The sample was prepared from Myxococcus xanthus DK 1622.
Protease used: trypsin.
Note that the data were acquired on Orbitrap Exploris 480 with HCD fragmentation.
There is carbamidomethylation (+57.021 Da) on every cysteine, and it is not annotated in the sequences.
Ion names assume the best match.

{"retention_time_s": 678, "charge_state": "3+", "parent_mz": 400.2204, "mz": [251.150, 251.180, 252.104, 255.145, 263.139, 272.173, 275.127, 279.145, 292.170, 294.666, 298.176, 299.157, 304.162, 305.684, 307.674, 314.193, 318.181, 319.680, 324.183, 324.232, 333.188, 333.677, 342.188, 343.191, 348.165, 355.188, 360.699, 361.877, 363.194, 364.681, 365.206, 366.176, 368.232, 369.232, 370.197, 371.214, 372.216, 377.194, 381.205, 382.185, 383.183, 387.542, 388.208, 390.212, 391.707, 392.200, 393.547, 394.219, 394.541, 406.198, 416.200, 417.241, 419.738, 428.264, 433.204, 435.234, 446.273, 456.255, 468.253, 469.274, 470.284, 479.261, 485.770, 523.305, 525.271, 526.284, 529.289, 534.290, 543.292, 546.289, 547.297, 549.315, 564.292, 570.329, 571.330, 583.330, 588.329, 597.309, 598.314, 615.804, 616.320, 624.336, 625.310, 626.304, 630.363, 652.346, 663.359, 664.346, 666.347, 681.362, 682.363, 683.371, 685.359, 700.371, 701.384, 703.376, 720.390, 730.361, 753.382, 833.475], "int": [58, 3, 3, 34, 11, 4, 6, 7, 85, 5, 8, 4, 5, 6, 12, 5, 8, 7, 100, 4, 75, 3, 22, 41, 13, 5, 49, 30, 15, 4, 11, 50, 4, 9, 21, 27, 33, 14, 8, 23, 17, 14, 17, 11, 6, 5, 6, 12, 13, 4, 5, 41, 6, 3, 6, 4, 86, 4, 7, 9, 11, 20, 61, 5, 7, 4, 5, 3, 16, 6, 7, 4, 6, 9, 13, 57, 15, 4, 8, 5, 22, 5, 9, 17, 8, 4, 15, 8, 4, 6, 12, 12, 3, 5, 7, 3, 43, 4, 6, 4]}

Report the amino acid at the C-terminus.
R = arginine.

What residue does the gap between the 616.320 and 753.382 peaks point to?
The residue matching the gap of 137.062 is histidine (H), residue mass 137.059.

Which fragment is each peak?
internal-LH 251.150, internal-HH 275.127, y5++ 292.170, y8+++ 324.183, y3 333.188, b3-H2O 348.165, y6++ 360.699, y9+++ 361.877, b3 366.176, b6++ 377.194, internal-HIH 388.208, prec-H2O+++ 394.219, prec-NH3+++ 394.541, y7++ 417.241, y4-H2O 428.264, y4 446.273, b4 479.261, y8++ 485.770, internal-HIHH 525.271, y5 583.330, a5 588.329, b5-H2O 598.314, b5 616.320, y6 720.390, b6 753.382, y7 833.475

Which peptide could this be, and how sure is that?
DLHIHHLTGR
Match confidence: 99%
Also possible: none in contention